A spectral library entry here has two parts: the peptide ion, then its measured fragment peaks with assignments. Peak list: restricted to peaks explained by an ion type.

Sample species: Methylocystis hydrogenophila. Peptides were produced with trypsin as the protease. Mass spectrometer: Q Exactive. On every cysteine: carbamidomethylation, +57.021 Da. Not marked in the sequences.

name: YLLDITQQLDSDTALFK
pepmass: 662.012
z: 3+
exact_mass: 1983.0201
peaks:
147.113[11] y(1)
201.123[14] internal-LD-CO
212.104[9] internal-TQ-H2O
229.118[18] internal-LD
230.113[17] internal-TQ
249.160[77] a(2)
257.125[8] internal-QQ
277.155[47] b(2)
294.181[29] y(2)
342.203[18] internal-LLD
358.173[9] internal-TQQ
390.239[8] b(3)
407.267[14] y(3)
478.302[8] y(4)
505.266[43] b(4)
560.290[8] y(10)-H2O++
579.351[19] y(5)
590.355[11] a(5)
618.351[19] b(5)
624.318[7] y(11)-H2O++
694.377[15] y(6)
701.382[11] b(6)-H2O
719.397[8] b(6)
781.408[45] y(7)
847.453[6] b(7)
878.427[10] y(8)-H2O
896.435[100] y(8)
975.512[7] b(8)
1009.521[44] y(9)
1120.556[14] y(10)-NH3
1137.574[16] y(10)
Confidence: 99%

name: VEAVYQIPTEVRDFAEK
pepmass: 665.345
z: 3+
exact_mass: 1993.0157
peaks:
143.118[10] internal-AV-CO
147.113[8] y(1)
171.113[7] internal-AV
173.092[4] internal-EA-CO
201.087[7] internal-EA
201.124[47] a(2)
214.155[9] internal-QI-CO
229.118[63] b(2)
242.149[4] internal-QI
292.129[59] internal-YQ
300.155[50] b(3)
334.176[4] internal-AVY
371.232[7] a(4)
391.198[12] internal-VYQ
399.224[7] b(4)
405.215[8] internal-YQI
462.232[12] internal-AVYQ
494.262[11] y(4)
596.304[51] y(10)++
609.289[4] y(5)
652.846[19] y(11)++
698.345[9] internal-PTEVRD
708.363[11] y(12)-NH3++
716.874[6] y(12)++
798.411[24] y(13)++
847.938[6] y(14)++
864.461[4] y(7)
883.457[10] y(15)++
1173.597[5] y(10)-H2O
1174.583[5] y(10)-NH3
1191.601[100] y(10)
1304.684[13] y(11)
Confidence: 99%

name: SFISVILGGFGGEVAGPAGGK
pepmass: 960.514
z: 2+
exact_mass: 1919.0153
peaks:
186.088[16] internal-AGG
235.109[20] b(2)
300.156[24] internal-EVA
417.215[35] b(4)-H2O
429.248[26] y(5)
486.267[52] y(6)
516.284[46] b(5)-H2O
534.294[19] b(5)
557.306[37] y(7)
629.366[21] b(6)-H2O
656.379[16] y(8)
899.459[30] y(11)
1046.527[17] y(12)
1103.548[32] y(13)
1160.569[100] y(14)
1273.655[54] y(15)
1386.742[32] y(16)
Confidence: 99%

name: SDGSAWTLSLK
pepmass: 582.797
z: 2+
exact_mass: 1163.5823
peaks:
84.081[12] immonium K-NH3
86.097[100] immonium L/I
129.102[40] y(1)-H2O
130.086[11] y(1)-NH3
145.061[8] internal-GS
147.113[29] y(1)
159.092[14] immonium W
175.071[43] a(2)
203.066[62] b(2)
215.139[27] internal-TL
242.077[9] b(3)-H2O
260.088[23] b(3)
260.196[10] y(2)
329.108[13] b(4)-H2O
347.229[28] y(3)
400.146[14] b(5)-H2O
460.312[17] y(4)
561.361[39] y(5)
747.441[55] y(6)
818.478[43] y(7)
905.510[18] y(8)
944.515[7] y(9)-H2O
962.532[49] y(9)
Confidence: 99%

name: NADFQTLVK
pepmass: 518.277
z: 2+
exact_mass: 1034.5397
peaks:
72.081[44] immonium V
84.081[12] immonium K-NH3
86.097[21] immonium L/I
87.056[33] a(1)
88.040[73] immonium D
101.071[6] immonium Q
120.081[30] immonium F
129.102[15] y(1)-H2O
130.086[15] y(1)-NH3
147.113[33] y(1)
158.092[100] a(2)
159.077[6] internal-AD-CO
169.061[13] b(2)-NH3
186.087[52] b(2)
187.072[5] internal-AD
215.140[4] internal-TL
246.181[18] y(2)
276.134[7] internal-FQ
284.087[5] b(3)-NH3
301.114[6] b(3)
359.265[11] y(3)
460.313[24] y(4)
509.271[4] precursor-H2O++
570.362[4] y(5)-H2O
571.345[7] y(5)-NH3
588.372[13] y(5)
735.440[38] y(6)
832.451[5] y(7)-H2O
850.467[59] y(7)
921.502[11] y(8)
Confidence: 99%